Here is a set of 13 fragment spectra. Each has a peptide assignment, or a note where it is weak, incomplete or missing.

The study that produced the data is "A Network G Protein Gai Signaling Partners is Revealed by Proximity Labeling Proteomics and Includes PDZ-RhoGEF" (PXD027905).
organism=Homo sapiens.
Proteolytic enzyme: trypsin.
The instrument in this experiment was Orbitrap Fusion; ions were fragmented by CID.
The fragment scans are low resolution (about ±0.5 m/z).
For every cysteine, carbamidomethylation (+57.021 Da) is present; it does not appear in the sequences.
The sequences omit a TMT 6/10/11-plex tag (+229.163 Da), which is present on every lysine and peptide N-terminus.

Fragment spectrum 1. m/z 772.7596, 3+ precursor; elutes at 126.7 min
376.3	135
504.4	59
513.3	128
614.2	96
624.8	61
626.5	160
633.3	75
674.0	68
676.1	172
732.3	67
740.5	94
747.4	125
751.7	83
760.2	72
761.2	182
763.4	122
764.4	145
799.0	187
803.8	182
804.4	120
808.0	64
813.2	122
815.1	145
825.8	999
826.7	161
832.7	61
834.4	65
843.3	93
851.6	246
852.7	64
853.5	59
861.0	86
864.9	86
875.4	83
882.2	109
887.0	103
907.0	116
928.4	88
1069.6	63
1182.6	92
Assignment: TPLTQGLELCVQNEQK [90%]
Formula: C94[13C]8H172N24[15N]2O32S
Species: Homo sapiens
Stretches of unproven order: T1-E8, C10-V11
Explained peaks: 376.3 -> y1; 504.4 -> y2; 633.3 -> y3; 747.4 -> y4; 875.4 -> y5; 624.8 -> y8^2+; 1069.6 -> b8; 1182.6 -> b9; 907.0 -> b14^2+; 513.3 -> a3

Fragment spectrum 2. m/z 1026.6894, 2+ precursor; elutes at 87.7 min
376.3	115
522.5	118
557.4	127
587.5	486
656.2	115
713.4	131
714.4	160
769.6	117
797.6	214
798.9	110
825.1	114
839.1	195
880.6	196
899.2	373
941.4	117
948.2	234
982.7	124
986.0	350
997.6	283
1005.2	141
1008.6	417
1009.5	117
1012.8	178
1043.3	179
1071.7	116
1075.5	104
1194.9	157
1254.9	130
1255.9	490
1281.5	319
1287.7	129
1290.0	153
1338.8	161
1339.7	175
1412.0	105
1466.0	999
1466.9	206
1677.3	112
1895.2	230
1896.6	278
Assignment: KPIPSKPQLK [98%]
Formula: C85[13C]16H174N18[15N]4O21
Species: Homo sapiens
Stretches of unproven order: P2-I3, P4-S5, P7-L9
Explained peaks: 376.3 -> y1; 714.4 -> y4; 1071.7 -> y5; 1255.9 -> y7; 1466.0 -> y9; 587.5 -> b1; 797.6 -> b3; 1338.8 -> b6; 1677.3 -> b9; 839.1 -> b9^2+; 769.6 -> a3; 1466.9 -> y9 iso1

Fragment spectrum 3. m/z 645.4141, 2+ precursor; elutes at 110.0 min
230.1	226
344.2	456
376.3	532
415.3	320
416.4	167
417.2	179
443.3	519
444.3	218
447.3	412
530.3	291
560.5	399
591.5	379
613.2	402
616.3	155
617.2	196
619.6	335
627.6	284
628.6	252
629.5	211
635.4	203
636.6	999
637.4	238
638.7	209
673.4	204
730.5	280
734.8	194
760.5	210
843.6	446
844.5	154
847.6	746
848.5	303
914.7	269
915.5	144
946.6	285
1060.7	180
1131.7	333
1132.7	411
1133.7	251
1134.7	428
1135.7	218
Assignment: NVSSLLAK [99%]
Formula: C52[13C]8H106N12[15N]2O16
Species: Homo sapiens
Stretches of unproven order: none
Explained peaks: 376.3 -> y1; 447.3 -> y2; 560.5 -> y3; 673.4 -> y4; 760.5 -> y5; 847.6 -> y6; 946.6 -> y7; 344.2 -> b1; 443.3 -> b2; 530.3 -> b3; 617.2 -> b4; 730.5 -> b5; 843.6 -> b6; 914.7 -> b7; 415.3 -> a2; 636.6 -> p-H2O^2+; 844.5 -> b6 iso1; 848.5 -> y6 iso1; 915.5 -> b7 iso1

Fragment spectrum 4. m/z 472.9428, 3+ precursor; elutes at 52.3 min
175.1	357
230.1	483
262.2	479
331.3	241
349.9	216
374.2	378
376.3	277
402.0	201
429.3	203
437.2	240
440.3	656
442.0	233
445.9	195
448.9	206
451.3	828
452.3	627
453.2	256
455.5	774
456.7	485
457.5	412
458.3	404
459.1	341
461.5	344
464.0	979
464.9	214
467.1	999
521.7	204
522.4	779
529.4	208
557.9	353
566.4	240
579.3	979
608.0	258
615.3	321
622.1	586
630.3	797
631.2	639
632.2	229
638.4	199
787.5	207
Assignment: RLGVASTEAQR [45%] or something else [55%]
Explained peaks: 175.1 -> y1; 374.2 -> y3; 522.4 -> b8^2+; 557.9 -> b9^2+; 622.1 -> b10^2+; 638.4 -> b4-NH3; 448.9 -> b7-H2O^2+; 467.1 -> p-H2O^3+

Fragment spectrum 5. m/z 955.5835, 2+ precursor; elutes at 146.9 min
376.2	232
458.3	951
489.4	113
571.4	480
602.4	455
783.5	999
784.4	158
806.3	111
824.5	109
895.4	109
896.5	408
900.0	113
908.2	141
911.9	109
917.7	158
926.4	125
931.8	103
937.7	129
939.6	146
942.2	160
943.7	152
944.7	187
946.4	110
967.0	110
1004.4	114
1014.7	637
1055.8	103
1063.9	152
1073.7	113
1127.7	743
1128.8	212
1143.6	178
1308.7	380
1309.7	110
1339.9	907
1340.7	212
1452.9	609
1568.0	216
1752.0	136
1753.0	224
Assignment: LDLPDLPLSDILK [99%]
Formula: C83[13C]8H154N16[15N]2O25
Species: Homo sapiens
Stretches of unproven order: P4-D5, L8-D10
Explained peaks: 376.2 -> y1; 489.4 -> y2; 602.4 -> y3; 917.7 -> y6; 1014.7 -> y7; 1127.7 -> y8; 1339.9 -> y10; 1452.9 -> y11; 1568.0 -> y12; 458.3 -> b2; 571.4 -> b3; 783.5 -> b5; 896.5 -> b6; 1308.7 -> b10; 946.4 -> p-H2O^2+; 784.4 -> b5 iso1; 1128.8 -> y8 iso1; 1309.7 -> b10 iso1; 1340.7 -> y10 iso1

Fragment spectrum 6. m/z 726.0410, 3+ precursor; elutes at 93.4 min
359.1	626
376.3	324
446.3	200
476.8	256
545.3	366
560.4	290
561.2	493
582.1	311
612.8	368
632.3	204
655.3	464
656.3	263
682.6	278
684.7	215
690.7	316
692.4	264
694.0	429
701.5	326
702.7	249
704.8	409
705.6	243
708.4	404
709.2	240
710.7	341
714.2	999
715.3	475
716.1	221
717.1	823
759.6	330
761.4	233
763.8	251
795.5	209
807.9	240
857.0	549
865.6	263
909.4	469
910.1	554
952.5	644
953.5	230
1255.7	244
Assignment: AEPQPLSPASSSYSVSSPR [90%]
Formula: C91[13C]4H151N24[15N]O33
Species: Homo sapiens
Stretches of unproven order: A1-Q4, P5-L6, P8-A9, S17-R19
Explained peaks: 359.1 -> y3; 446.3 -> y4; 545.3 -> y5; 632.3 -> y6; 795.5 -> y7; 612.8 -> y12^2+; 761.4 -> y15^2+; 655.3 -> b4; 865.6 -> b6; 952.5 -> b7; 561.2 -> b9^2+; 909.4 -> b16^2+; 682.6 -> b12-H2O^2+; 763.8 -> b13-H2O^2+; 857.0 -> b15-H2O^2+; 953.5 -> b7 iso1

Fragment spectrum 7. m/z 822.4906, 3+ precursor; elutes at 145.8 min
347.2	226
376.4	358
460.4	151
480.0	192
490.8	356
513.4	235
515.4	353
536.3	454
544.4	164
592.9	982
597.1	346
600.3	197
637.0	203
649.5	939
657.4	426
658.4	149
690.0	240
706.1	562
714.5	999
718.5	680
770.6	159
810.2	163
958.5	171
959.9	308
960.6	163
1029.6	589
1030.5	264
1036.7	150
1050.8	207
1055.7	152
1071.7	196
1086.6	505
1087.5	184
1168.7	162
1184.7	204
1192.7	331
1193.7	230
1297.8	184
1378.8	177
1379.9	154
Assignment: LVEVQCLLLLEVLGGSHK [99%]
Formula: C106[13C]8H195N25[15N]2O30S
Species: Homo sapiens
Stretches of unproven order: L1-C6, E11-L13
Explained peaks: 376.4 -> y1; 513.4 -> y2; 600.3 -> y3; 657.4 -> y4; 714.5 -> y5; 1055.7 -> y8; 1168.7 -> y9; 958.5 -> b6; 480.0 -> b6^2+; 1071.7 -> b7; 536.3 -> b7^2+; 1184.7 -> b8; 592.9 -> b8^2+; 1297.8 -> b9; 649.5 -> b9^2+; 706.1 -> b10^2+; 1036.7 -> b17-H2O^2+; 770.6 -> b11^2+ or a5; 658.4 -> y4 iso1

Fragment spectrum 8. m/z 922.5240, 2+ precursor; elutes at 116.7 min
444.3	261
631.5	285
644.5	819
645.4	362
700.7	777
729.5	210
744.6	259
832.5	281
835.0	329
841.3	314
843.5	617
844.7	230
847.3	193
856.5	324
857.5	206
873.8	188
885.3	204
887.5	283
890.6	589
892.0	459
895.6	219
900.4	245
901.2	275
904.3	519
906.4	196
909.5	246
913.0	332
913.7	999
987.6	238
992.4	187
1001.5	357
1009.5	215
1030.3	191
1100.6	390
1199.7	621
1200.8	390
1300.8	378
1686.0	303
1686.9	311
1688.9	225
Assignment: SNLSIVSINTVSQPR [90%]
Formula: C76[13C]4H139N22[15N]O26
Species: Homo sapiens
Stretches of unproven order: S1-L3, S7-R15
Explained peaks: 1001.5 -> y9; 1100.6 -> y10; 1300.8 -> y12; 631.5 -> b4; 744.6 -> b5; 843.5 -> b6; 913.7 -> p-H2O^2+; 844.7 -> b6 iso1

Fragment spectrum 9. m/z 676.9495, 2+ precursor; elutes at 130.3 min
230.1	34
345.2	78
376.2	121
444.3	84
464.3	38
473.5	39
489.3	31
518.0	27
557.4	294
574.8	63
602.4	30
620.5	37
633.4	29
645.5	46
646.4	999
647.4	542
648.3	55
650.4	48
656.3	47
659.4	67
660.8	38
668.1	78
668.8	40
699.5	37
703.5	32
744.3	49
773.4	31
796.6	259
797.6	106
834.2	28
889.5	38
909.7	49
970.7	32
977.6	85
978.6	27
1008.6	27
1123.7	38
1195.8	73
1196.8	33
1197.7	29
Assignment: DVLPPIIK [95%] or DVLPPLLK [5%]
Mass alone cannot separate the I and L versions.
Formula: C59[13C]8H115N11[15N]2O15
Stretches of unproven order: none
Explained peaks (first sequence): 376.2 -> y1; 489.3 -> y2; 602.4 -> y3; 699.5 -> y4; 796.6 -> y5; 909.7 -> y6; 1008.6 -> y7; 345.2 -> b1; 444.3 -> b2; 557.4 -> b3; 977.6 -> b7; 668.1 -> p-H2O^2+; 797.6 -> y5 iso1; 978.6 -> b7 iso1

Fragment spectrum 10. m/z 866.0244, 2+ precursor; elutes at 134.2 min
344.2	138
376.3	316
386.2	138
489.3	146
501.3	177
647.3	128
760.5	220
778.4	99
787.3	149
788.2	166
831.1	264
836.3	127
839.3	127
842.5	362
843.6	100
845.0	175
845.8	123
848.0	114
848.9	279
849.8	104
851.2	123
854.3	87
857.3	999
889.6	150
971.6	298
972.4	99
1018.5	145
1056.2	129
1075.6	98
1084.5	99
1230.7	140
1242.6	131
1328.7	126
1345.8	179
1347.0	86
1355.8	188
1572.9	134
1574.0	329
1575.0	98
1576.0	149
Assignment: RDIVEELSALK [99%]
Formula: C71[13C]8H137N17[15N]2O23
Species: Homo sapiens
Stretches of unproven order: I3-V4, S8-A9
Explained peaks: 376.3 -> y1; 489.3 -> y2; 647.3 -> y4; 760.5 -> y5; 889.6 -> y6; 1018.5 -> y7; 1230.7 -> y9; 1345.8 -> y10; 386.2 -> b1; 501.3 -> b2; 842.5 -> b5; 971.6 -> b6; 1084.5 -> b7; 1242.6 -> b9; 1355.8 -> b10; 1328.7 -> y10-NH3; 857.3 -> p-H2O^2+; 843.6 -> b5 iso1; 972.4 -> b6 iso1; 1347.0 -> y10 iso1

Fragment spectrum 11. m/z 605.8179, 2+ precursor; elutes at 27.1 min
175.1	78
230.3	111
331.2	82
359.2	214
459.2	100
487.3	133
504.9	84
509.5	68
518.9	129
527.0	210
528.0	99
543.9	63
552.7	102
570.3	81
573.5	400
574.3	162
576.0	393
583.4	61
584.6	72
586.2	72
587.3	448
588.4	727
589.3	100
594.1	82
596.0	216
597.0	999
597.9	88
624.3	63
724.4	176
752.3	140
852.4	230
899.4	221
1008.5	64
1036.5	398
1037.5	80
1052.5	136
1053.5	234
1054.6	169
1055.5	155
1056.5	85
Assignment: EQHQFHR [99%]
Formula: C50[13C]4H80N17[15N]O14
Species: Homo sapiens
Stretches of unproven order: none
Explained peaks: 175.1 -> y1; 459.2 -> y3; 587.3 -> y4; 724.4 -> y5; 852.4 -> y6; 359.2 -> b1; 487.3 -> b2; 624.3 -> b3; 752.3 -> b4; 899.4 -> b5; 1036.5 -> b6; 518.9 -> b6^2+; 570.3 -> y4-NH3; 331.2 -> a1; 1008.5 -> a6; 597.0 -> p-H2O^2+; 1037.5 -> b6 iso1

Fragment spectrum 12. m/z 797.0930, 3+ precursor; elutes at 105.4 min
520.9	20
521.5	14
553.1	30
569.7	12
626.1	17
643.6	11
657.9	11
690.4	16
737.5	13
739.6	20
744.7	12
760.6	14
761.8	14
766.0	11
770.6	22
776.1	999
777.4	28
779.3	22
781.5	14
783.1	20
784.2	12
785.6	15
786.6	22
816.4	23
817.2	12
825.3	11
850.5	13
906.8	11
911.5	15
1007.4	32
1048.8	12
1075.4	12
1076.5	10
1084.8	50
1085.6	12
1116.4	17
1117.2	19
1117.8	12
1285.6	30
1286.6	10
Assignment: M[Oxidation]SLLGKPLSYTSSQSCR [90%]
Formula: C96[13C]8H175N25[15N]2O32S2
Species: Homo sapiens
Stretches of unproven order: S2-K6, P7-Y10, T11-R17
Explained peaks: 1285.6 -> y11; 1007.4 -> y16^2+; 553.1 -> b6^2+; 783.1 -> b10^2+; 1286.6 -> y11 iso1

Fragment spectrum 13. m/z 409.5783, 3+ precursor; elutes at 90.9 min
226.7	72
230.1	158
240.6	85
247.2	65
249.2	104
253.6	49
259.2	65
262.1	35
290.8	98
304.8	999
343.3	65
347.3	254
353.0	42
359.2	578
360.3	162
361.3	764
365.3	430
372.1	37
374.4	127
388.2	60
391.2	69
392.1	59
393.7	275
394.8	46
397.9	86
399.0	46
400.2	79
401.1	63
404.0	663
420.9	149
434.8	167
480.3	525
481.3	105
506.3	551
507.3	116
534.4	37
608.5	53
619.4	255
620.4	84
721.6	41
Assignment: IHQLFPSR [99%]
Formula: C54[13C]4H92N15[15N]O13
Species: Homo sapiens
Stretches of unproven order: S7-R8
Explained peaks: 262.1 -> y2; 359.2 -> y3; 506.3 -> y4; 253.6 -> y4^2+; 619.4 -> y5; 374.4 -> y6^2+; 343.3 -> b1; 480.3 -> b2; 240.6 -> b2^2+; 608.5 -> b3; 304.8 -> b3^2+; 721.6 -> b4; 361.3 -> b4^2+; 434.8 -> b5^2+; 404.0 -> p-H2O^3+; 360.3 -> y3 iso1; 481.3 -> b2 iso1; 507.3 -> y4 iso1; 620.4 -> y5 iso1